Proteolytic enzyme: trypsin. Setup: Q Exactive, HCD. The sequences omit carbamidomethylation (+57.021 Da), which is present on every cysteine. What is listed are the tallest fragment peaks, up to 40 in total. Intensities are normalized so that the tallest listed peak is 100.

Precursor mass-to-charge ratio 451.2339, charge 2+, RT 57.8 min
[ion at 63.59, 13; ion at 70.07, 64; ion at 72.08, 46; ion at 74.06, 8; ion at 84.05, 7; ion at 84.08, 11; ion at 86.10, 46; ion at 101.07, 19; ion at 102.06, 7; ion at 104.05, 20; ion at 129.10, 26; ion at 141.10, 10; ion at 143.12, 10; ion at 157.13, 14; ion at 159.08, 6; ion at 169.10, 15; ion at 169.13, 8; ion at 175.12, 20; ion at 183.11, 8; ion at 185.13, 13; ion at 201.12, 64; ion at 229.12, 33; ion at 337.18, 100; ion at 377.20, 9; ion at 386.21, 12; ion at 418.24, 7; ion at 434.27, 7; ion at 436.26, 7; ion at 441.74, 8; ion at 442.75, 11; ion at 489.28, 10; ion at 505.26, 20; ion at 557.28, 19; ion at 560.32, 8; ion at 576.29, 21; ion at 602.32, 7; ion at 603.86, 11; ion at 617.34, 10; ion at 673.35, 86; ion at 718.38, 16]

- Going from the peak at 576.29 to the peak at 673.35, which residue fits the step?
  The observed gap, 97.06, agrees with the residue mass of proline (P), 97.05.

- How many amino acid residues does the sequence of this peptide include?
  8 residues in total.

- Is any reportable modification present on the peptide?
  No, none to report.

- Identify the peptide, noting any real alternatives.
  VEPAQMAR (confident, 99%)

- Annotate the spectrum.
  70.07 [immonium P], 72.08 [immonium V], 84.05 [immonium E-H2O], 101.07 [immonium Q], 102.06 [immonium E], 104.05 [immonium M], 141.10 [int(PA-CO)], 169.10 [int(PA)], 175.12 [y1], 201.12 [a2], 229.12 [b2], 337.18 [y6++], 377.20 [y3], 505.26 [y4], 576.29 [y5], 673.35 [y6]

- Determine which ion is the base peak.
  The signal at m/z 337.18 corresponds to y6++, namely the last 6 residues (PAQMAR), charge 2+.